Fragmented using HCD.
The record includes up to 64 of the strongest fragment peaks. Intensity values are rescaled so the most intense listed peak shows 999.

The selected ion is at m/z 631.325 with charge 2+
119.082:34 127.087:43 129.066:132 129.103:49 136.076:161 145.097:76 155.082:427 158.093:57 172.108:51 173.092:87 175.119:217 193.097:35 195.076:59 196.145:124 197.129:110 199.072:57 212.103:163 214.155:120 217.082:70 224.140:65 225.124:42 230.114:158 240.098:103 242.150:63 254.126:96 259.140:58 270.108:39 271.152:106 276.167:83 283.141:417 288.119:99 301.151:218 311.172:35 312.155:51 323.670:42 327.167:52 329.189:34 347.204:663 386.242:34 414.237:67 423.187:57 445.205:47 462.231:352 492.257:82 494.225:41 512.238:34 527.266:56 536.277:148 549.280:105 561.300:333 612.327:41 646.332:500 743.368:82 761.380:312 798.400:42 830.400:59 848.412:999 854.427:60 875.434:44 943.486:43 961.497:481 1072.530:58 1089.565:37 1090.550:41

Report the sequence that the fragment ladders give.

Precursor m/z 631.325 at 2+ works out to 1260.635 Da neutral mass.

From the C-terminus, the y series, with water plus one proton (19.018) as its origin:
y1 175.119: +156.101 = R
y2 276.167: +101.048 = T
y3 347.204: +71.037 = A
y4 462.231: +115.027 = D
y5 561.300: +99.069 = V
y7 761.380: +200.080 = a gap consistent with A + E
y8 848.412: +87.032 = S
y9 961.497: +113.085 = L/I
y10 1089.565: +128.068 = Q
End of the y ladder to MH+: 172.08 = a gap consistent with A + T

For the b series, read from the N-terminus and start from a proton (1.007):
b2 173.092: +172.085 = a gap consistent with A + T
b3 301.151: +128.059 = Q
b4 414.237: +113.086 = L/I

From these steps alone: <172.085>QLS<200.080>VDATR. Leu and Ile weigh the same, so both are written L.

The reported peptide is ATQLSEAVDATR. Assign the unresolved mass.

- AT: calculated 172.085, observed 172.085
- EA: calculated 200.080, observed 200.080
The whole peptide comes to 1260.631 Da, against 1260.635 measured.

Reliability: very high
Ion assignments:
a2: 145.097
b2-H2O: 155.082
y1-NH3: 158.093
b2: 173.092
y1: 175.119
int. SE-H2O: 199.072
int. TQ-H2O: 212.103
int. QL-CO: 214.155
int. SE: 217.082
int. TQ: 230.114
int. QL: 242.150
y2-NH3: 259.140
int. SEA-H2O: 270.108
y2: 276.167
b3-H2O: 283.141
int. SEA: 288.119
b3: 301.151
y3: 347.204
a4: 386.242
b4: 414.237
y4-NH3: 445.205
y4: 462.231
y10-H2O++: 536.277
y5: 561.300
y7-H2O: 743.368
y7: 761.380
y8-H2O: 830.400
y8: 848.412
y9-H2O: 943.486
y9: 961.497
y10-NH3: 1072.530
y10: 1089.565